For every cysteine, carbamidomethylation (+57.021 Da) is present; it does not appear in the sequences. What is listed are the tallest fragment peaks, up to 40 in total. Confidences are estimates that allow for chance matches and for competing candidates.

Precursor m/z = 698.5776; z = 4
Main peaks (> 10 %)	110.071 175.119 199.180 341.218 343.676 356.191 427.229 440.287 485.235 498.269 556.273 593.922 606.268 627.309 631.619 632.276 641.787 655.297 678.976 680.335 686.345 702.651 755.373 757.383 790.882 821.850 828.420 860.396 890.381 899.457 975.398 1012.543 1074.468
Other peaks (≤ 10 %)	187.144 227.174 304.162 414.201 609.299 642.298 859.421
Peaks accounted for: 175.119 -> y1, 304.162 -> y2, 686.345 -> y6, 343.676 -> y6²⁺, 757.383 -> y7, 828.420 -> y8, 899.457 -> y9, 1012.543 -> y10, 755.373 -> y15²⁺, 790.882 -> y16²⁺, 859.421 -> y17²⁺, 975.398 -> b9, 1074.468 -> b10, 606.268 -> b11²⁺, 641.787 -> b12²⁺, 821.850 -> b16²⁺, 890.381 -> b17²⁺, 593.922 -> b17³⁺, 631.619 -> b18³⁺, 655.297 -> b19³⁺, 678.976 -> b20³⁺, 702.651 -> b21³⁺, 110.071 -> imm. H
Likeliest peptide: RGDESSLDDVHAGSTDHLAAAPVGEER
Estimated confidence: near certain
Next best: none close
Monoisotopic mass: 2790.2805 Da
Error: +0.3 ppm
Intensity explained: 73%
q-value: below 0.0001
Stretches of unproven order: R1-D9, G13-D16, P22-E25

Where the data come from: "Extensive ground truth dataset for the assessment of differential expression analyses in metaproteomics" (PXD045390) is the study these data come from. The proteins had been digested by trypsin. Fragmentation: HCD; instrument: Orbitrap Exploris 480.